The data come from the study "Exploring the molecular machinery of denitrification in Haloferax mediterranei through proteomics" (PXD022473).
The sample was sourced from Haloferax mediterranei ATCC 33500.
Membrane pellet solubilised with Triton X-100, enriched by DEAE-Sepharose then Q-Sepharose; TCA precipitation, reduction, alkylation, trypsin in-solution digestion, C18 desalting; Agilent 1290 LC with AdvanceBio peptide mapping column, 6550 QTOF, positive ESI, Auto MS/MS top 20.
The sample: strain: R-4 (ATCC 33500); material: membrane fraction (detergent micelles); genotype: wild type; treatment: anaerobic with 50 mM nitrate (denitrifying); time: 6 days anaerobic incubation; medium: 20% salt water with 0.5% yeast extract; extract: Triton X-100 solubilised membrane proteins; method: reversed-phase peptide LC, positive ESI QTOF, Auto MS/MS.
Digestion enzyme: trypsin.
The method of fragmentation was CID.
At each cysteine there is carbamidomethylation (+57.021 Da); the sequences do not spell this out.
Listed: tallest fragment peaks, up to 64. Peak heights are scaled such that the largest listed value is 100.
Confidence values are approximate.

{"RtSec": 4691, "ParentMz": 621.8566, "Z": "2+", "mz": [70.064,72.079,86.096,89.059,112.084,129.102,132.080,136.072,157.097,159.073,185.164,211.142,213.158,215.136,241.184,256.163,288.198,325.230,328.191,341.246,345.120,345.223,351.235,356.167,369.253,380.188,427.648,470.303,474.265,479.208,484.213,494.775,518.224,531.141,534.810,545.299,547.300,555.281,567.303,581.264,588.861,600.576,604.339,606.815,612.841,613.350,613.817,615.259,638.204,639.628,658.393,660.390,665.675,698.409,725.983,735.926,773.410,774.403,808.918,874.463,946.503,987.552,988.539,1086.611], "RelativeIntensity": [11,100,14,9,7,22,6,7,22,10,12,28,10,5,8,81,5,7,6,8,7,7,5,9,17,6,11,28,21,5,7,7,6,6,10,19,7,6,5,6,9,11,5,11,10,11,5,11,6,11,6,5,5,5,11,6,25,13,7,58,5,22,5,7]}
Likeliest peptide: GVVLTDIAEGLR
Assignment confidence: 0.99
Chemical formula: C54H95N15O18 | Explained intensity: 63% | Observed mass: 1241.699 Da | Stretches of unproven order: G1-V2, L11-R12
Ion assignments:
72.079	immonium V
86.096	immonium L/I
129.102	a2
157.097	b2
185.164	int VL-CO
213.158	int VL
215.136	int LT
256.163	b3
288.198	y2
345.223	y3
351.235	b4-H2O
369.253	b4
470.303	b5
474.265	y4
534.810	y10-H2O²⁺
545.299	y5
567.303	b6-H2O
612.841	p-H2O²⁺
613.350	p-NH3²⁺
658.393	y6
698.409	b7
773.410	y7
874.463	y8
987.552	y9
1086.611	y10